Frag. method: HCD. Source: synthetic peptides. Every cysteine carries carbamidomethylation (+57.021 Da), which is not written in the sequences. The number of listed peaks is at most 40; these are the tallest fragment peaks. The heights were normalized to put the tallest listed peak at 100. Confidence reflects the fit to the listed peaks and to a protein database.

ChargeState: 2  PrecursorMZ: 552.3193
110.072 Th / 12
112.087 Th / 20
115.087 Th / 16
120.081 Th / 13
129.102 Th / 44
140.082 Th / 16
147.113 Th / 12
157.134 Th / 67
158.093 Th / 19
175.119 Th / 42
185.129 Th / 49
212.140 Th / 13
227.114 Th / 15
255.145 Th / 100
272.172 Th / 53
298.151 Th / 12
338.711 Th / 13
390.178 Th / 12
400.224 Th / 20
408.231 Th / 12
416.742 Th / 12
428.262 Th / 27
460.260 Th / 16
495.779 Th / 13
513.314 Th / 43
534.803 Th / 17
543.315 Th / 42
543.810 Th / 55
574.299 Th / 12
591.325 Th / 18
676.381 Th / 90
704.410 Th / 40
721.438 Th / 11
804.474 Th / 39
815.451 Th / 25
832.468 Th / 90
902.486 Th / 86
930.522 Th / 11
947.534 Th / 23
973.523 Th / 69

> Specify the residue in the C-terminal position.
That is arginine (R).

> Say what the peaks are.
175.119: y1 +R; 272.172: y2 +P; 513.314: y4 +LQ; 676.381: y5 +Y; 460.260: y7²⁺ +SR; 495.779: y8²⁺ +A; 185.129: b2 +LA; 428.262: b4 +SR; 591.325: b5 +Y; 704.410: b6 +L; 832.468: b7 +Q; 416.742: b7²⁺; 158.093: y1-NH3; 255.145: y2-NH3; 902.486: y7-NH3; 973.523: y8-NH3; 574.299: b5-NH3; 157.134: a2; 804.474: a7; 543.315: precursor-H2O²⁺; 543.810: precursor-NH3²⁺; 112.087: Imm-R-NH3

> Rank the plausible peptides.
LASRYLQPR, probability 99%